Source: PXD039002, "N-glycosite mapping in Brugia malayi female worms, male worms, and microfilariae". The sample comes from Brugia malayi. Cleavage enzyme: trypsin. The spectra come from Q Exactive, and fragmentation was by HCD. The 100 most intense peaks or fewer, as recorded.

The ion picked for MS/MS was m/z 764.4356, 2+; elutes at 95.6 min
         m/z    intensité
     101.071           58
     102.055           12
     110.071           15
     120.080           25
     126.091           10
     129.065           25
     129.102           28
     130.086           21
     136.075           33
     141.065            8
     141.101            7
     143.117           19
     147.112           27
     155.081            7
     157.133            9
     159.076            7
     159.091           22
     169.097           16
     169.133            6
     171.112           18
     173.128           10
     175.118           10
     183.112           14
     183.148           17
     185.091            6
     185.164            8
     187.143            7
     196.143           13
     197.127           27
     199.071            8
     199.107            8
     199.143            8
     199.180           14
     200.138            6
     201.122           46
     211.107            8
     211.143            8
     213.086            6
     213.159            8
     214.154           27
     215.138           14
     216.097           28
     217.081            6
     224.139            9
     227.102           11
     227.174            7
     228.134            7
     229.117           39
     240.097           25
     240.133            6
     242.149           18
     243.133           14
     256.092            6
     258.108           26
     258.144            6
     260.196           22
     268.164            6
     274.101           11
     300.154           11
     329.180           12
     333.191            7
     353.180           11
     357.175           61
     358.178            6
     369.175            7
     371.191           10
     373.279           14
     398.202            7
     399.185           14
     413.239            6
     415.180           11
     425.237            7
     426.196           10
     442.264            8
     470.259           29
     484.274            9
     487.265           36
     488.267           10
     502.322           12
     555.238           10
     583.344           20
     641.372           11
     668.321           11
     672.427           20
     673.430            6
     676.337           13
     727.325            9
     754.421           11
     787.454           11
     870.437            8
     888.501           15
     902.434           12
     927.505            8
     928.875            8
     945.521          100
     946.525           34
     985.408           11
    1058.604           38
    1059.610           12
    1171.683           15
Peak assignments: {"147.112": "y1", "260.196": "y2", "373.279": "y3", "502.322": "y4", "672.427": "y6", "787.454": "y7", "888.501": "y8", "945.521": "y9", "1058.604": "y10", "1171.683": "y11", "229.117": "b2", "357.175": "b3", "470.259": "b4", "583.344": "b5", "129.102": "y1-H2O", "130.086": "y1-NH3", "927.505": "y9-H2O", "641.372": "y12-H2O²⁺", "211.107": "b2-H2O", "201.122": "a2", "329.180": "a3", "442.264": "a4", "256.092": "int. GTD-H2O", "274.101": "int. GTD", "300.154": "int. GLE", "353.180": "int. EQL-H2O", "371.191": "int. EQL", "413.239": "int. GLEI", "415.180": "int. DGLE", "484.274": "int. EQLL", "101.071": "immonium Q", "102.055": "immonium E", "358.178": "b3 isotope", "673.430": "y6 isotope", "946.525": "y9 isotope", "1059.610": "y10 isotope"}
Proposed peptides:
- VEQLLGTDGLEILK, probability 0.99
PTMs: none | Calculated monoisotopic mass: 1526.8556 Da | Error: +0.7 ppm | Intensity explained: 49% | Cleavages seen: 11 of 13 | Source protein: Bm6083 (Bm6083, A0A0K0JLL5) | Protein positions: 295-308 | Measured neutral mass: 1526.857 Da